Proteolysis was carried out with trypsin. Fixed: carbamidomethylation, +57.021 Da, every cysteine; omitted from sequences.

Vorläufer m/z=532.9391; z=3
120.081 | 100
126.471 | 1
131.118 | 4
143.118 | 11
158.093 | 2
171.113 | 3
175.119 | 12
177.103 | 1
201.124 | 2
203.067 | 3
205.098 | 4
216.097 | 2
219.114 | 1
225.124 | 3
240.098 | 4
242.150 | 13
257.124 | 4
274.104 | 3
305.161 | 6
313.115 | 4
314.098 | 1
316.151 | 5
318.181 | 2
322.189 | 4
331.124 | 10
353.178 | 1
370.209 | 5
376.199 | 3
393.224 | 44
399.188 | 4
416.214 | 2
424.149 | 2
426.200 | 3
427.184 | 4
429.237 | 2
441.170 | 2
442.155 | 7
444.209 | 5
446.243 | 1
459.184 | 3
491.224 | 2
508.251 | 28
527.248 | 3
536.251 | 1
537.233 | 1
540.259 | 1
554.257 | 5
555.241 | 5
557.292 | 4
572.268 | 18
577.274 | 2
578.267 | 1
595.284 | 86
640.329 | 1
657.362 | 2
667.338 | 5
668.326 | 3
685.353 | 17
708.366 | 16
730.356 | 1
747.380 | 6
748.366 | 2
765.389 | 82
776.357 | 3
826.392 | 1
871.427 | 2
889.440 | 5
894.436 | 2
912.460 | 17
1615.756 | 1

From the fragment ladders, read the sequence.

For the precursor at m/z 532.9391 in charge state 3+, the neutral mass is 1595.795 Da.

Reading from the C-terminal end, the y series starts at water plus a proton (19.018):
y1 175.119: +156.101 = R
y2 322.189: +147.070 = F
y3 393.224: +71.035 = A
y4 508.251: +115.027 = D
y5 595.284: +87.033 = S
y6 708.366: +113.082 = L/I
y7 765.389: +57.023 = G
y8 912.460: +147.071 = F
Subtracting the last y ion from MH+: 684.34 = a gap (residues unknown)

Reading from the N-terminal end, the b series starts at a proton (1.007):
b2 242.150: +241.143 = a gap (could be L/I + Q, in either order)
b3 370.209: +128.059 = Q
b5 572.268: +202.059 = a gap (could be A + M, or D + S, in either order)
b6 685.353: +113.085 = L/I
b8 889.440: +204.087 = a gap (could be F + G, in either order)

These steps get as far as {241.143}Q{202.059}LFGLSDAFR, leaving the gaps open. Each L may be isoleucine.

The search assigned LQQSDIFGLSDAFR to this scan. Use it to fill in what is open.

241.143: LQ, 241.143 by calculation
202.059: SD, 202.059 by calculation
Its calculated mass is 1595.794 Da, and the precursor gives 1595.795.

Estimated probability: 0.99
Explained peaks:
ion	m/z
y1 +R	175.119
y2 +F	322.189
y3 +A	393.224
y4 +D	508.251
y5 +S	595.284
y6 +L	708.366
y7 +G	765.389
y8 +F	912.460
b2 +LQ	242.150
b3 +Q	370.209
b5 +SD	572.268
b6 +I	685.353
b8 +FG	889.440
y1-NH3	158.093
y2-NH3	305.161
y3-NH3	376.199
y4-NH3	491.224
y5-H2O	577.274
y7-H2O	747.380
y7-NH3	748.366
b2-NH3	225.124
b3-NH3	353.178
b5-H2O	554.257
b5-NH3	555.241
b6-H2O	667.338
b6-NH3	668.326
b8-H2O	871.427
int GL-CO	143.118
int GL	171.113
int FG-CO	177.103
int LS	201.124
int SD	203.067
int FG	205.098
int QS	216.097
int AF	219.114
int QQ	257.124
int SDA	274.104
int QSD-H2O	313.115
int SDI	316.151
int IFG	318.181
int QSD	331.124
int QSDI	444.209
int QQSD	459.184
imm F	120.081